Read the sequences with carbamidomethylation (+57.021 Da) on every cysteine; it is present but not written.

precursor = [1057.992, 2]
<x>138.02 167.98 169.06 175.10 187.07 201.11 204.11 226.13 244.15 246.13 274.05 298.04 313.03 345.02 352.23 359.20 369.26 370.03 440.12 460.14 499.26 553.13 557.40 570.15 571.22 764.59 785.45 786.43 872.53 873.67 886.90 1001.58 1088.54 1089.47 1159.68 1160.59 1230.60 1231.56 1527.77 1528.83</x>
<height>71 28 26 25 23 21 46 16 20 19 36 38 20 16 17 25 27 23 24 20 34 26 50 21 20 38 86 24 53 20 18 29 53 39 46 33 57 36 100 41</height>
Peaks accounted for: {"1527.77": "y15", "785.45": "y7", "1230.60": "y12", "872.53": "y8", "1088.54": "y10", "557.40": "y5", "1159.68": "y11", "1528.83": "y15 iso1", "1089.47": "y10 iso1", "764.59": "y15(2+)", "1231.56": "y12 iso1", "499.26": "b5-18", "1160.59": "y11 iso1", "1001.58": "y9", "175.10": "y1", "359.20": "y3", "786.43": "y7 iso1", "570.15": "b6-18", "313.03": "b3-18", "460.14": "y4", "244.15": "b2", "873.67": "y8 iso1", "246.13": "y2", "226.13": "b2-18"}
Assignment: ENSGEAPAEAASESPMPTLAR
Assignment confidence: 99%
Alternative assignments: none in contention
Explained intensity: 66%
Bond coverage: 13 of 20
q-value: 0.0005
Measured neutral mass: 2113.969 Da

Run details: Sample: Sus scrofa domesticus. The proteins had been digested by trypsin. Fragmentation was carried out by HCD, with Orbitrap Fusion as the instrument. Fragment masses are of low resolution, good to about 0.5 m/z.